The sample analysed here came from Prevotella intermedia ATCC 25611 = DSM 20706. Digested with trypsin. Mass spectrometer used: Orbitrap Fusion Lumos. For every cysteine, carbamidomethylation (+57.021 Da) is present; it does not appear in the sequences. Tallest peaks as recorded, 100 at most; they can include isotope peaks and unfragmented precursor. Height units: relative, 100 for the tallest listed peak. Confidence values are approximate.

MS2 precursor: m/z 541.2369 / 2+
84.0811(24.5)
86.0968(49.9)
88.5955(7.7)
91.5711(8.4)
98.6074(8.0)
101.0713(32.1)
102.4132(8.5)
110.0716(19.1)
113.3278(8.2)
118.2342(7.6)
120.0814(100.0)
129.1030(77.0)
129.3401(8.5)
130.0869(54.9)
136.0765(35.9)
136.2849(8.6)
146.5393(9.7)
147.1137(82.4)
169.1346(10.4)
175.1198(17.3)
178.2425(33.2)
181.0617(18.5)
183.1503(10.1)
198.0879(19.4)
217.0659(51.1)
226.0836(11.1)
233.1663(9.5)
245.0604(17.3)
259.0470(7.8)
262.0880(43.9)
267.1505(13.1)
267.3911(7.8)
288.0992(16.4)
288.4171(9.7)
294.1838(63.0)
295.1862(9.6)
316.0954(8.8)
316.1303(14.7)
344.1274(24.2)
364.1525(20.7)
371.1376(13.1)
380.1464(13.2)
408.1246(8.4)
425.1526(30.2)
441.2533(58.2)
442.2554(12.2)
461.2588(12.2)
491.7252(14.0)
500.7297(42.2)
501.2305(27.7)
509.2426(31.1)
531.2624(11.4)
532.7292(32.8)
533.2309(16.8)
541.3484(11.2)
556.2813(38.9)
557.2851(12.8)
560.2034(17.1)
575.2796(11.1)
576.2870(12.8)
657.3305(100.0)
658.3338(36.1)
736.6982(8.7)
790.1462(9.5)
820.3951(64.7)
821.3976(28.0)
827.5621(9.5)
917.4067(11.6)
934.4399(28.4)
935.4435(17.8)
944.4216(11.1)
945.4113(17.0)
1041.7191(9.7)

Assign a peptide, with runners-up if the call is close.
M[Oxidation]NYTDFFK
Confidence: firm, 99%

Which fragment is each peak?
immonium K-NH3: 84.0811
immonium F: 120.0814
y1-H2O: 129.1030
y1-NH3: 130.0869
immonium Y: 136.0765
y1: 147.1137
b2-CH4SO: 198.0879
b2-NH3: 245.0604
b2: 262.0880
y2: 294.1838
y2 iso1: 295.1862
internal TDF: 364.1525
internal YTD: 380.1464
b3-NH3: 408.1246
b3: 425.1526
y3: 441.2533
y3 iso1: 442.2554
p-CH4SO^2: 509.2426
p-NH3^2: 532.7292
p-NH3^2 iso1: 533.2309
y4: 556.2813
y4 iso1: 557.2851
y5: 657.3305
y5 iso1: 658.3338
y6: 820.3951
y6 iso1: 821.3976
y7-NH3: 917.4067
y7: 934.4399
y7 iso1: 935.4435